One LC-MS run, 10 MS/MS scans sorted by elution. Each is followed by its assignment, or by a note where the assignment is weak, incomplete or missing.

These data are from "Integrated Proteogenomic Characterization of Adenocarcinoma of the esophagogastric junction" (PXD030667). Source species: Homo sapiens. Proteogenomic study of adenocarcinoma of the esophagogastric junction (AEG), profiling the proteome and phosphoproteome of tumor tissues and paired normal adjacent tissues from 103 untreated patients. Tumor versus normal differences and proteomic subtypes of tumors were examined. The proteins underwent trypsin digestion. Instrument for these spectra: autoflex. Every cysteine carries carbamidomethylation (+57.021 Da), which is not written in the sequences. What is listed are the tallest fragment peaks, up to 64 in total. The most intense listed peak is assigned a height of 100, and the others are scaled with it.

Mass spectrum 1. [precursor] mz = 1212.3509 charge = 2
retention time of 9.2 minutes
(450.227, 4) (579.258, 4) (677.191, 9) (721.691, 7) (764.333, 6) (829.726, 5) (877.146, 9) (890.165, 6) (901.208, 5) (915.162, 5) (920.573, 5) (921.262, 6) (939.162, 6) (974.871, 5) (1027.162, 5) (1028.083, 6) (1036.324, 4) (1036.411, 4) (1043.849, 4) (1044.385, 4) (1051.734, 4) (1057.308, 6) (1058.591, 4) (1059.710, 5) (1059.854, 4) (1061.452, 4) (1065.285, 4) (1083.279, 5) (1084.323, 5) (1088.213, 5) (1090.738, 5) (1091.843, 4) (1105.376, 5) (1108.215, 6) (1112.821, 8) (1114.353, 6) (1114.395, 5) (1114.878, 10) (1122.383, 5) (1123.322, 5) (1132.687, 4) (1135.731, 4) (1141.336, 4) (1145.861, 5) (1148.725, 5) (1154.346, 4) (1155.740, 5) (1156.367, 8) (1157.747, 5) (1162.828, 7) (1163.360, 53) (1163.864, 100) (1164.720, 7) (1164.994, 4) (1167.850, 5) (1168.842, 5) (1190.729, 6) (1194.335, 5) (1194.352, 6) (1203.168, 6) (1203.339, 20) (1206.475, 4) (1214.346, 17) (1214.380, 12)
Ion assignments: 450.227 -> y4+; 677.191 -> b6+; 921.262 -> b8+; 1036.411 -> y10-H3PO4+; 1123.322 -> b10+; 1163.360 -> precursor-H3PO4++; 1163.864 -> precursor-H3PO4++ 13C; 1167.850 -> y20-H2O++; 1203.339 -> precursor-H2O++
Possible sequences:
#1 AEGHS(ph)DDESDS(ph)EGS(ph)DSESTSR	20%
#2 AEGHS(ph)DDESDS(ph)EGSDS(ph)ESTSR	15%
#3 AEGHS(ph)DDESDSEGS(ph)DS(ph)ESTSR	10%

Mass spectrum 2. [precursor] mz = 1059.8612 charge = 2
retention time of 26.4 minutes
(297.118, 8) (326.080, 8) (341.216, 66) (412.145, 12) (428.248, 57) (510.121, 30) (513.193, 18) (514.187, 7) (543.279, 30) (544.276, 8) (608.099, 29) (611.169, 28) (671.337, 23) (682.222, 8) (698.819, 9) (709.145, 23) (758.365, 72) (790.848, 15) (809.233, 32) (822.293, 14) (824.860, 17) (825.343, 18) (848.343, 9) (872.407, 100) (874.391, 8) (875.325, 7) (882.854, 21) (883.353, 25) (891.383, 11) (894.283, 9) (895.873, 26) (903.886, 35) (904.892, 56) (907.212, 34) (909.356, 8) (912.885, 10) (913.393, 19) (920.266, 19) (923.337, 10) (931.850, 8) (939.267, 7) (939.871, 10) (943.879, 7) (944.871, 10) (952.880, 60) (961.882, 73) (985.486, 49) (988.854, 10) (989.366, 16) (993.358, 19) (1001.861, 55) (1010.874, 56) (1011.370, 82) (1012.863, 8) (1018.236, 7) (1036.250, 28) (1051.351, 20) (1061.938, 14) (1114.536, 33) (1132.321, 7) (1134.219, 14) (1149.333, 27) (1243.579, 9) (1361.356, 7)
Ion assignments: 341.216 -> y3+; 428.248 -> y4+; 510.121 -> b5-H3PO4+; 543.279 -> y5+; 608.099 -> b5+; 611.169 -> b6-H3PO4+; 671.337 -> y6+; 709.145 -> b6+; 758.365 -> y7+; 848.343 -> y15-H3PO4++; 872.407 -> y8+; 907.212 -> b8-H3PO4+; 931.850 -> y16-H3PO4++; 985.486 -> y9+; 1010.874 -> precursor-H3PO4++; 1011.370 -> precursor-H3PO4++ 13C; 1036.250 -> b9-H3PO4+; 1051.351 -> precursor-NH3++; 1114.536 -> y10+; 1134.219 -> b9+; 1149.333 -> b10-H3PO4+; 1243.579 -> y11+; 1361.356 -> b11+
Possible sequences:
#1 SAS(ph)S(ph)DTS(ph)EELNSQDSPPK	60%
#2 S(ph)ASS(ph)DTS(ph)EELNSQDSPPK	25%
#3 S(ph)AS(ph)SDTS(ph)EELNSQDSPPK	15%

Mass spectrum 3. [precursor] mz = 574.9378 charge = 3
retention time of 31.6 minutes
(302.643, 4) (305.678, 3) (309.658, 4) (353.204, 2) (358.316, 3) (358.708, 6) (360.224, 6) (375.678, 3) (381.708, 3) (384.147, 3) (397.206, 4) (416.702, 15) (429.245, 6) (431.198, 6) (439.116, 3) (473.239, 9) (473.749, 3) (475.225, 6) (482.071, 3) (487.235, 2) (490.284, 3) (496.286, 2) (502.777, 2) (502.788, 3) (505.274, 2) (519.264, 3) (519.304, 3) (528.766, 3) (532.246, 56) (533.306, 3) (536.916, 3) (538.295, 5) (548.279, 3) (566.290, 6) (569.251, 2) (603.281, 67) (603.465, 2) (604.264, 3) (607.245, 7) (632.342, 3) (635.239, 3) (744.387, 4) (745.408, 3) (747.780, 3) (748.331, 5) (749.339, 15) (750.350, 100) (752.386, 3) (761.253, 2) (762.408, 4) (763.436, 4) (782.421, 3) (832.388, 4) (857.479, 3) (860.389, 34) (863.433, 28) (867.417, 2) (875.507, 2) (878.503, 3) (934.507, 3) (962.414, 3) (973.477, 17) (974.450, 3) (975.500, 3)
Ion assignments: 360.224 -> internal VIF; 375.678 -> y7++; 381.708 -> b8-H3PO4++; 473.239 -> y9-NH3++; 475.225 -> y4+; 487.235 -> b9++; 532.246 -> y5+; 566.290 -> b6-H3PO4+; 603.281 -> y6+; 635.239 -> internal PSSS(ph)PV; 749.339 -> y14++; 750.350 -> y7+; 762.408 -> b8-H3PO4+; 832.388 -> a8+; 860.389 -> b8+; 863.433 -> y8+; 973.477 -> b9+
Possible sequences:
#1 PKPSSS(ph)PVIFAGGQDR	65%
#2 PKPSS(ph)SPVIFAGGQDR	15%
#3 PKPS(ph)SSPVIFAGGQDR	10%

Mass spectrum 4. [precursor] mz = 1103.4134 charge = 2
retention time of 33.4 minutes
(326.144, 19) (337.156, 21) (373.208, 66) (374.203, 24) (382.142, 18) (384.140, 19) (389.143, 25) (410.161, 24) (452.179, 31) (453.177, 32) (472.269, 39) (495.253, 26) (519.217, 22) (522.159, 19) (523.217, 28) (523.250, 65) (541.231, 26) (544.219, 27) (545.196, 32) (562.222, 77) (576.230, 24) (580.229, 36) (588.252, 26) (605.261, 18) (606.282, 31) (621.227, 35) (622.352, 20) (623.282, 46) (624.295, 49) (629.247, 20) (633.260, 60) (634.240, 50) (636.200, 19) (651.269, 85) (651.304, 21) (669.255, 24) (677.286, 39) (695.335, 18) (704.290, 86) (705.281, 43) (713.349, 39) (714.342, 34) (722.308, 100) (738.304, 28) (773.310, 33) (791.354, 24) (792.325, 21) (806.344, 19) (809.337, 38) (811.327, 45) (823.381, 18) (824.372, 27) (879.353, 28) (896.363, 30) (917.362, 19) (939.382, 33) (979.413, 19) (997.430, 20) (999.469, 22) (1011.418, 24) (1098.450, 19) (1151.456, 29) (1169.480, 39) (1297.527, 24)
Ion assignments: 373.208 -> y4-H3PO4+; 452.179 -> b5+; 453.177 -> y4-H2O+; 472.269 -> y5-H3PO4+; 562.222 -> b6-H2O+; 580.229 -> b6+; 633.260 -> b7-H2O+; 634.240 -> b7-NH3+; 651.269 -> b7+; 704.290 -> b8-H2O+; 705.281 -> b8-NH3+; 722.308 -> b8+; 792.325 -> b9-NH3+; 809.337 -> b9+; 811.327 -> y8-H2O+; 879.353 -> b10-NH3+; 896.363 -> b10+; 939.382 -> y9-H2O+; 1011.418 -> b11+; 1151.456 -> b13-H3PO4+
Possible sequences:
#1 GGSYSQAASSN(deam)S(ph)AQGSDVS(ph)LTA	85%
Mass error: -1.2 ppm | Order taken from the database: G1-S5, S12-A22

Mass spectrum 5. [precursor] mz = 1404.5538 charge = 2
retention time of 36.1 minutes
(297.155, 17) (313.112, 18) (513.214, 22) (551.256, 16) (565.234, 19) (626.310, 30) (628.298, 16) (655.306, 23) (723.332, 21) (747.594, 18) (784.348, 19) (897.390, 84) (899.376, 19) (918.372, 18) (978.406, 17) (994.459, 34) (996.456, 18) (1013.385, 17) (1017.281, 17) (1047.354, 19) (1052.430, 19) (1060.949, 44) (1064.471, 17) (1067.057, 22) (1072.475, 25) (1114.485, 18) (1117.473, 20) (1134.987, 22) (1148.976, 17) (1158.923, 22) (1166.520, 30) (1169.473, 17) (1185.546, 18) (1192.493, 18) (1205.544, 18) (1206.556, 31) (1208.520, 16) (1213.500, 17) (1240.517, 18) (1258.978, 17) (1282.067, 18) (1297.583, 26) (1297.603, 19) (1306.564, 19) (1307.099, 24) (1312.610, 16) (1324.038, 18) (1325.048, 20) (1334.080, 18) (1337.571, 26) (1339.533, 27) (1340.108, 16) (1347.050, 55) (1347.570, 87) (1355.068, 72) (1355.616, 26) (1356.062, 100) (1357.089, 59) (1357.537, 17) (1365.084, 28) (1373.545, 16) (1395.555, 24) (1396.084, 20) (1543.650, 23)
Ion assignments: 723.332 -> y6+; 897.390 -> y8+; 994.459 -> y9+; 1166.520 -> b11-H3PO4+; 1205.544 -> y11+; 1206.556 -> y11+ 13C; 1337.571 -> b13-H3PO4+; 1355.068 -> precursor-H3PO4++; 1395.555 -> precursor-NH3++
Possible sequences:
#1 S(ph)VCGHLENTSVGNS(ph)PNPSSAENSFR as its M+1 isotope	45%
#2 SVCGHLENTS(ph)VGNS(ph)PNPSSAENSFR as its M+1 isotope	10%

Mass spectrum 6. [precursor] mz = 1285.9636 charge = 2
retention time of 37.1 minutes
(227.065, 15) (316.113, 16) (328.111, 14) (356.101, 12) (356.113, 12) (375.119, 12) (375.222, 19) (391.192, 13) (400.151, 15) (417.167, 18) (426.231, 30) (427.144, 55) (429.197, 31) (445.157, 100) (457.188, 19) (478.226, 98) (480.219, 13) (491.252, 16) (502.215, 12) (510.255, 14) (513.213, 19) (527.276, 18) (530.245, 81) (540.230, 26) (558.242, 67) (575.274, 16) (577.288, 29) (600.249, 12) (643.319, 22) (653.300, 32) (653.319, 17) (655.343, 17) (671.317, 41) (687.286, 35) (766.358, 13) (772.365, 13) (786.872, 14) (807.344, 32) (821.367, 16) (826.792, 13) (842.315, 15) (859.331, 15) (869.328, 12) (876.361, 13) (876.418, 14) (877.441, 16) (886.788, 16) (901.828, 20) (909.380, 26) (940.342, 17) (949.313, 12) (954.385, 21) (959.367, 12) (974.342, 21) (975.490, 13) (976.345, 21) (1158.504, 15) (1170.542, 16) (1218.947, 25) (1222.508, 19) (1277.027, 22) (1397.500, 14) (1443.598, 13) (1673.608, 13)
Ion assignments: 316.113 -> internal EDA; 356.113 -> b3-H2O+; 391.192 -> y3+; 427.144 -> b4-H2O+; 429.197 -> internal EDAL; 445.157 -> b4+; 478.226 -> y4+; 530.245 -> a5+; 540.230 -> b5-H2O+; 558.242 -> b5+; 577.288 -> y5+; 653.319 -> b6-H2O+; 671.317 -> b6+; 807.344 -> y7+; 876.361 -> y8-H3PO4+; 901.828 -> y16-H3PO4++; 974.342 -> y8+; 1673.608 -> y15-H3PO4+
Possible sequences:
#1 EEDALLEN(deam)GS(ph)QSNES(ph)DDVSTDR	60%
#2 EEDALLENGS(ph)QSN(deam)ES(ph)DDVSTDR	10%
#3 EEDALLENGSQS(ph)NES(ph)DDVSTDR as its M+1 isotope	5%
#4 EEDALLENGS(ph)Q(deam)SNES(ph)DDVSTDR	5%

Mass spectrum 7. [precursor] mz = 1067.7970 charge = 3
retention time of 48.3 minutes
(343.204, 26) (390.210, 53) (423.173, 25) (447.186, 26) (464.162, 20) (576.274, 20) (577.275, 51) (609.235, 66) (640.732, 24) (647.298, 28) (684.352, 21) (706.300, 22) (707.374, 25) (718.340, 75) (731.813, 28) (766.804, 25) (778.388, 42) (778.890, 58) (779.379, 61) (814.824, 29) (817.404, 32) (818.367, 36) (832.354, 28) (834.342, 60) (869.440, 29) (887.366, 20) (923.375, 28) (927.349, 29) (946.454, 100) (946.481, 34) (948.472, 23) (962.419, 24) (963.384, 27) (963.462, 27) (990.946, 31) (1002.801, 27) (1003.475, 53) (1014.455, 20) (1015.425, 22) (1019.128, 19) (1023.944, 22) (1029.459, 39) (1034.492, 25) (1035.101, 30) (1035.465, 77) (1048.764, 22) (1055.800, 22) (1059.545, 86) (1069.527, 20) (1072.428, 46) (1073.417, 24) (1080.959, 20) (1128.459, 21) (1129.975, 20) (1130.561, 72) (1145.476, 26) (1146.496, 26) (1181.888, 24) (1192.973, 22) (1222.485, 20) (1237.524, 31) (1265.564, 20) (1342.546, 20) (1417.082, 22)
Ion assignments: 390.210 -> y4+; 423.173 -> b3+; 576.274 -> y6+; 577.275 -> y6+ 13C; 609.235 -> b5+; 647.298 -> y7+; 706.300 -> b6+; 718.340 -> y8+; 778.388 -> y16++; 778.890 -> y16++ 13C; 817.404 -> y9+; 834.342 -> b7+; 869.440 -> y18-H3PO4++; 927.349 -> b17-NH3++; 946.454 -> y10+; 962.419 -> b8+; 1015.425 -> y30+++; 1059.545 -> y11+; 1130.561 -> y12+
Possible sequences:
#1 RVS(ph)GEPQQSGDGSLS(ph)PQAEAIEVAAGESAGR as its M+1 isotope	55%
#2 RVS(ph)GEPQQ(deam)SGDGS(ph)LSPQAEAIEVAAGESAGR	15%
#3 RVS(ph)GEPQQSGDGS(ph)LSPQAEAIEVAAGESAGR as its M+1 isotope	10%
#4 RVS(ph)GEPQQS(ph)GDGSLSPQAEAIEVAAGESAGR as its M+1 isotope	10%

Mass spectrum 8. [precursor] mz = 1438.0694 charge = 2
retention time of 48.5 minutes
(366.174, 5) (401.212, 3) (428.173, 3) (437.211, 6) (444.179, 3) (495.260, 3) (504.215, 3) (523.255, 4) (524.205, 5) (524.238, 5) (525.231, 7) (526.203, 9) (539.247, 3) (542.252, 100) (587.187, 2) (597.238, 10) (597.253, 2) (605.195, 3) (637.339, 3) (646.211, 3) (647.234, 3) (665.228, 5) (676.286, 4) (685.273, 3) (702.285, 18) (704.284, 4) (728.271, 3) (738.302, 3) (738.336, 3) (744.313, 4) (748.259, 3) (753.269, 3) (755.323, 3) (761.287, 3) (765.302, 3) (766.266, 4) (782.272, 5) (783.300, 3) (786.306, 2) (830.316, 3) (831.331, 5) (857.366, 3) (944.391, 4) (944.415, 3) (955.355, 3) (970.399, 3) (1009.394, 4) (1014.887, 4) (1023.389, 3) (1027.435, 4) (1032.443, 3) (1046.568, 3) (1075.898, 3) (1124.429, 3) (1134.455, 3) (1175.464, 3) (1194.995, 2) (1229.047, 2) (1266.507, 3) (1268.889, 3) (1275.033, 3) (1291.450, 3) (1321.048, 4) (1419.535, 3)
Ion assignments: 366.174 -> internal PPGN; 428.173 -> y5-NH3+; 437.211 -> internal PPGNA; 524.238 -> y6-H2O+; 525.231 -> b6-H2O+; 542.252 -> y6+; 685.273 -> y7-NH3+; 702.285 -> y7+; 857.366 -> b10+; 944.391 -> b11+; 1027.435 -> b12-H3PO4+; 1419.535 -> b15-H2O+
Possible sequences:
#1 DGAELGEAGGST(ph)PNTVTM(ox)EMQCPPGNAS as its M+1 isotope	25%
#2 DGAELGEAGGST(ph)PNTVTMEM(ox)QCPPGNAS as its M+1 isotope	20%
#3 DGAELGEAGGST(ph)PNTVTM(ox)EMQ(deam)CPPGNAS	10%

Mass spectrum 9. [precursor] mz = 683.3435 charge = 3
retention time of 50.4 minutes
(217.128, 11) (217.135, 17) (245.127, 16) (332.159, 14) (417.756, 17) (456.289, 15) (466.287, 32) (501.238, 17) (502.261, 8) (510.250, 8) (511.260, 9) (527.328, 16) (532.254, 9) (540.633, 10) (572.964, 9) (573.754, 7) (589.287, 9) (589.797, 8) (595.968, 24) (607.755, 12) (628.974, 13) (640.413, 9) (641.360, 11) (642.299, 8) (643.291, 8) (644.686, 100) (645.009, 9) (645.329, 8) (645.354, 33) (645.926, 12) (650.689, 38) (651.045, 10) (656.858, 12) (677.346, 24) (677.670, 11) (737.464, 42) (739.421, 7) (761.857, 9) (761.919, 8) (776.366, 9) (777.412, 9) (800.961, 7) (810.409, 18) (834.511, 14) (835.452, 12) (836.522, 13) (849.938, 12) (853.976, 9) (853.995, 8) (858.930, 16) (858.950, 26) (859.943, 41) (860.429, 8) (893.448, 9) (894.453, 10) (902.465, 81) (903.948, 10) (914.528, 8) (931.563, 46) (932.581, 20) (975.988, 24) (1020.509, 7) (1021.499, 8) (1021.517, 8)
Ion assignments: 217.135 -> a2+; 245.127 -> b2+; 332.159 -> b3+; 417.756 -> y8++; 456.289 -> y4+; 466.287 -> y9++; 510.250 -> b10-H3PO4++; 527.328 -> y5+; 572.964 -> y16+++; 607.755 -> b11++; 640.413 -> y6+; 650.689 -> precursor-H3PO4+++; 677.346 -> precursor-H2O+++; 677.670 -> precursor-NH3+++; 737.464 -> y7+; 810.409 -> y15++; 834.511 -> y8+; 849.938 -> y16-H2O++; 858.950 -> y16++; 893.448 -> y17-H2O++; 902.465 -> y17++; 914.528 -> y9-NH3+; 931.563 -> y9+; 975.988 -> y18++
Possible sequences:
#1 PFSPPIHS(ph)SSPPPIAPLAR	65%
#2 PFSPPIHSS(ph)SPPPIAPLAR	15%
#3 PFSPPIHSSS(ph)PPPIAPLAR	15%

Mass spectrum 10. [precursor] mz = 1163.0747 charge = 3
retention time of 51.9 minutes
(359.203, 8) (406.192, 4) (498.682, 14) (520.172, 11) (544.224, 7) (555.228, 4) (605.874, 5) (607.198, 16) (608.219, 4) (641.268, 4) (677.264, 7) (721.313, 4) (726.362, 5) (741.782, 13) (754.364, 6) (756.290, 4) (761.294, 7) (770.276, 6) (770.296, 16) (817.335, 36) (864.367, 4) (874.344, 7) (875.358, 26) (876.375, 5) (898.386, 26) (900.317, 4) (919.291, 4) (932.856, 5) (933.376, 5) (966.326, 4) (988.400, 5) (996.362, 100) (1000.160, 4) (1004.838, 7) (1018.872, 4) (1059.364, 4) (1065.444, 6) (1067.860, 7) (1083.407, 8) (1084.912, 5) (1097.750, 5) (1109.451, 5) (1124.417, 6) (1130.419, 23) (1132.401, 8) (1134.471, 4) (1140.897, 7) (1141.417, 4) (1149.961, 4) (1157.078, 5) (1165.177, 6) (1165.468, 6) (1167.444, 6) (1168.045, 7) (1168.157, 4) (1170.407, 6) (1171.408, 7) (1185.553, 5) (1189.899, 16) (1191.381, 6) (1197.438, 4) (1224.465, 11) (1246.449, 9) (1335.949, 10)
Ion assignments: 359.203 -> y3+; 498.682 -> y8++; 520.172 -> b4+; 555.228 -> y9++; 607.198 -> b5+; 677.264 -> y11++; 721.313 -> y13-H3PO4++; 741.782 -> y12++; 761.294 -> y13-H2O++; 770.296 -> y13++; 817.335 -> b7+; 875.358 -> y15++; 898.386 -> y8-H3PO4+; 988.400 -> b10+; 996.362 -> y8+; 1083.407 -> y19++; 1109.451 -> y9+; 1130.419 -> precursor-H3PO4+++; 1157.078 -> precursor-H2O+++; 1224.465 -> y10+; 1335.949 -> y24++
Possible sequences:
#1 M(ox)QEDSPLGGGS(ph)S(ph)GEDDPLGEEDLPS(ph)EEDSPR	50%
#2 M(ox)QEDSPLGGGS(ph)S(ph)GEDDPLGEEDLPSEEDS(ph)PR	35%